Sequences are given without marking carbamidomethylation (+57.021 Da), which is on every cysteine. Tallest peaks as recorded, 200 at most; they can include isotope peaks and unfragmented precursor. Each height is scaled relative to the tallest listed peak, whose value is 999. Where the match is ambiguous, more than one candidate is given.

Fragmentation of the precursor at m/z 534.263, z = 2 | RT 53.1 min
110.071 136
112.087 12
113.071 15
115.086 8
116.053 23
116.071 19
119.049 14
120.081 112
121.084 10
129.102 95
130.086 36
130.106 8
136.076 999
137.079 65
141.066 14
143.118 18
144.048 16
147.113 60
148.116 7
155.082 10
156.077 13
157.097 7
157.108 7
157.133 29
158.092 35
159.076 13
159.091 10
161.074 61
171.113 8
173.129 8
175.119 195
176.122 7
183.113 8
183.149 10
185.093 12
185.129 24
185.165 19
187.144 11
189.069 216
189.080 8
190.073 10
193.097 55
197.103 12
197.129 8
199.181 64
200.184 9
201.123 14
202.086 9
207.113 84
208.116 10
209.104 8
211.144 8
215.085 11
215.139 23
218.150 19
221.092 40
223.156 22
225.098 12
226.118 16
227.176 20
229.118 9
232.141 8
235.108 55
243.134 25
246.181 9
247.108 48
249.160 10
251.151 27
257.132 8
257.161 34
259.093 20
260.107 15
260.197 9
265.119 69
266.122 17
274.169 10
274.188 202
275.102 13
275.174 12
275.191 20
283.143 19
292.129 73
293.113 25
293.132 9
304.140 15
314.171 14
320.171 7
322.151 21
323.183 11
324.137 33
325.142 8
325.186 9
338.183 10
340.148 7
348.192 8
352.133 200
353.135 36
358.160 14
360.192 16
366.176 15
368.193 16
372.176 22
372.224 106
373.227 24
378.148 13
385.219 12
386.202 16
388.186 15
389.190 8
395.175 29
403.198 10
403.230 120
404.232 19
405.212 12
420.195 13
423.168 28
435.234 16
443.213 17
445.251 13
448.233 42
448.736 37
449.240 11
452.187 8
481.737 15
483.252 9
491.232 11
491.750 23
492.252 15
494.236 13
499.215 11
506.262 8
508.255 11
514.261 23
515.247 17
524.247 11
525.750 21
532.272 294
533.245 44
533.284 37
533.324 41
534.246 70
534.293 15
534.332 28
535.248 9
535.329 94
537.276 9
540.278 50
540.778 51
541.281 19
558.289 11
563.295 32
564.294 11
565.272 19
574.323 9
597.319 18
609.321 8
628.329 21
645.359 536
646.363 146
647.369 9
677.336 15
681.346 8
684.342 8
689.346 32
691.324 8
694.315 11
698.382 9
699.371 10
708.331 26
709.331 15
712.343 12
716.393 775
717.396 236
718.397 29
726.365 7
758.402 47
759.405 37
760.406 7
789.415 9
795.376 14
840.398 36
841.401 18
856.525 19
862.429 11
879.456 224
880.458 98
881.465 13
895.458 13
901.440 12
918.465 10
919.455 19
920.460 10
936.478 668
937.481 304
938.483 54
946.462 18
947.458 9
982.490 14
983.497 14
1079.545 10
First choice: MGYALEEVR (confident)
Modified residues: none | Chemical formula: C46H74N12O15S | Monoisotopic mass: 1066.5117 Da | Share of listed intensity explained: 70% | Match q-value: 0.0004 | Observed mass: 1066.511 Da
Interpreted peaks:
immonium R-NH3	112.087
immonium Y	136.076
immonium Y 13C	137.079
y1-H2O	157.108
int. AL-CO	157.133
y1-NH3	158.092
a2	161.074
y1	175.119
y1 13C	176.122
int. AL	185.129
b2	189.069
b2 13C	190.073
int. GY-CO	193.097
int. EV-CO	201.123
int. YA-CO	207.113
int. YA-CO 13C	208.116
int. LE-CO	215.139
int. GY	221.092
int. EV	229.118
int. YA	235.108
int. LE	243.134
y2-NH3	257.161
int. EE	259.093
y2	274.188
y2 13C	275.191
int. GYA	292.129
int. GYA 13C	293.132
int. ALE	314.171
y5++	323.183
a3	324.137
a3 13C	325.142
int. EEV-H2O	340.148
int. YAL	348.192
b3	352.133
b3 13C	353.135
int. EEV	358.160
int. LEE	372.176
y3-H2O	385.219
y3-NH3	386.202
a4	395.175
y3	403.230
y3 13C	404.232
int. GYAL	405.212
b4	423.168
int. ALEE	443.213
y4-H2O	514.261
y4-NH3	515.247
p-NH3++	525.750
y4	532.272
y5-NH3	628.329
y5	645.359
y5 13C	646.363
y5 13C2	647.369
y6-H2O	698.382
y6-NH3	699.371
y6	716.393
y6 13C	717.396
y6 13C2	718.397
y7-NH3	862.429
y7	879.456
y7 13C	880.458
y7 13C2	881.465
y8-H2O	918.465
y8-NH3	919.455
y8-NH3 13C	920.460
y8	936.478
y8 13C	937.481
y8 13C2	938.483
Apparently also in the isolation window: HIGADAFTVNAAEGVK, 3+, precursor 533.94. Ions: y1 147.113, y2 246.181, b2 251.151, b5 494.236, b6 565.272, y6 574.323, b7 712.343

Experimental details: Enzyme used for proteolysis: trypsin. Fragmentation by HCD; spectra measured on Orbitrap Exploris 480.